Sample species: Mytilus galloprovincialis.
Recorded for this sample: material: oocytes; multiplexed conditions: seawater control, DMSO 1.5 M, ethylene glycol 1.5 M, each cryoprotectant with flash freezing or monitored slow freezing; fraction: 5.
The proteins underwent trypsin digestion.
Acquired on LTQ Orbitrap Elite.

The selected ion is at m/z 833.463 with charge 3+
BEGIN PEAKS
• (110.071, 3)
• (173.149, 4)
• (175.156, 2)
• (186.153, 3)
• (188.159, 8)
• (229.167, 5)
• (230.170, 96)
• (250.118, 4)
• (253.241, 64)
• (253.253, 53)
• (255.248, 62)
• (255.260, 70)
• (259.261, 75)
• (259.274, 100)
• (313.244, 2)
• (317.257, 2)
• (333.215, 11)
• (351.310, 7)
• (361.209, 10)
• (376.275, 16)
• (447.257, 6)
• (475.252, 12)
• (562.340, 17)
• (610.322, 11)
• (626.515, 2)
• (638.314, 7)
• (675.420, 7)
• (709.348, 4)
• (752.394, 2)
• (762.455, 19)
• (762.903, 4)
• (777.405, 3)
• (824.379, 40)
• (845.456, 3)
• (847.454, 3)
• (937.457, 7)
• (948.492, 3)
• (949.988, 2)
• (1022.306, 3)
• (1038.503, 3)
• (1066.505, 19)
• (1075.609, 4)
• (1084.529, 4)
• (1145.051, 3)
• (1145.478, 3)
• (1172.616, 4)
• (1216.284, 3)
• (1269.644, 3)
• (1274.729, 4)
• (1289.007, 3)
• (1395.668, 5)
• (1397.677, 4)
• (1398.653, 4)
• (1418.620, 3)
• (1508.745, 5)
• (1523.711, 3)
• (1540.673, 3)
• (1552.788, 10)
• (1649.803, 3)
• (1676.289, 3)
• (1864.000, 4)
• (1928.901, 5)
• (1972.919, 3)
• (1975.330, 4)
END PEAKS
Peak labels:
y1	376.275
y3	562.340
y4	675.420
y5	762.455
y8	1075.609
b1	361.209
b2	475.252
b3	638.314
b4	709.348
b5	824.379
b6	937.457
b7	1066.505
b9	1552.788
a1	333.215
a2	447.257
a3	610.322
a7	1038.503
cleaved tag	230.170
Best candidate: (+229.16)-MNYADIEK(+229.16)EIASLGEK(+229.16), probability 99%
Molecular formula: C102[13C]12H187N22[15N]3O34S
Intensity explained: 35%
Residues the ladder does not order: I10-A11, G14-E15